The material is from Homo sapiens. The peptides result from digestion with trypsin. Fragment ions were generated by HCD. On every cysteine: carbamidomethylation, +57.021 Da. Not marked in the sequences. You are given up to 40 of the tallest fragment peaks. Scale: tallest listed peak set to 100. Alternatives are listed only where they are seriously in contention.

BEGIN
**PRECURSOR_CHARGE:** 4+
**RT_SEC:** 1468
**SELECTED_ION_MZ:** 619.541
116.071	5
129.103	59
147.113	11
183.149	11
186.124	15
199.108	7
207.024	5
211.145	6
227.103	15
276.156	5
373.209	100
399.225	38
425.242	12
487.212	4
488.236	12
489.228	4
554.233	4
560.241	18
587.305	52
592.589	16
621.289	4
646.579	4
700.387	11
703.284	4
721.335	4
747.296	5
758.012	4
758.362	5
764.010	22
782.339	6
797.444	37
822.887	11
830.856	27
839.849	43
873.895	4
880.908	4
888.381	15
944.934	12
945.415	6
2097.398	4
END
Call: GKEGDSEKESEKSDGDPIVDPEK (99%)
Modified residues: none
Formula: C101H163N27O45
Monoisotopic mass: 2474.1296 Da
Share of listed intensity explained: 91%
Cleavages seen: 13 of 22
From protein: SWI/SNF complex subunit SMARCC2 (SMARCC2, Q8TAQ2)
Residues: 801-823
Taxon: Homo sapiens
Order taken from the database: G1-K2, E3-D5, S6-E7, S10-G15
Peak identities:
129.103 y(1)-H2O
147.113 y(1)
183.149 int. PI-CO
186.124 b(2)
199.108 int. PE-CO
211.145 int. PI
227.103 int. PE
276.156 y(2)
373.209 y(3)
399.225 y(7)++
425.242 int. DPIV
487.212 b(5)
488.236 y(4)
560.241 b(16)+++
587.305 y(5)
592.589 b(17)+++
700.387 y(6)
703.284 b(7)
758.362 y(14)++
764.010 y(21)+++
782.339 b(15)++
797.444 y(7)
822.887 y(15)++
830.856 b(16)-H2O++
839.849 b(16)++
888.381 b(17)++
944.934 b(18)++